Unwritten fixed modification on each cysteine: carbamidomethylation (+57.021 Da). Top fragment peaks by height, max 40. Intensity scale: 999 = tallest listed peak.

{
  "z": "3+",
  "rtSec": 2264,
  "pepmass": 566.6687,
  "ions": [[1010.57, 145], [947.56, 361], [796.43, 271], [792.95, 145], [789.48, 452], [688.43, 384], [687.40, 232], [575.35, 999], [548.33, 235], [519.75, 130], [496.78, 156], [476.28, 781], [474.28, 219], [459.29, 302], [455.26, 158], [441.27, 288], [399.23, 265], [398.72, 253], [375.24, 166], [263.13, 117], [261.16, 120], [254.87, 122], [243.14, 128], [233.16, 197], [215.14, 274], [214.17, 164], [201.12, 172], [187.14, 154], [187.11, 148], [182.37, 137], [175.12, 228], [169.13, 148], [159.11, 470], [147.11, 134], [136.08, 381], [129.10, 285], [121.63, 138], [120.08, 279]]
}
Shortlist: {"IERPGKDLTIVTLSR": "99%"}
PTMs: none
Elemental formula: C74H132N22O23
Precursor mass error: +0.4 ppm
Protein: Pyruvate dehydrogenase E1 component subunit beta (ASPBRDRAFT_119327, A0A1L9UUK3)
Protein's organism: Aspergillus brasiliensis
Order not shown by the fragments: P4-D7, L13-S14
Peak identities: 175.12 = y1 | 201.12 = internal VT | 215.14 = a2 | 243.14 = b2 | 375.24 = y3 | 398.72 = b7++ | 399.23 = b3 | 455.26 = b8++ | 476.28 = y4 | 496.78 = b9-H2O++ | 575.35 = y5 | 688.43 = y6 | 789.48 = y7 | 792.95 = y14++ | 796.43 = b7 | 1010.57 = b9

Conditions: Sample from Aspergillus brasiliensis CBS 101740. Sample details: strain: CBS 101740; material: conidia; treatment: pulsed light; dose: 1.24 J/cm2. The protease here was trypsin. The instrument in this experiment was Q Exactive HF.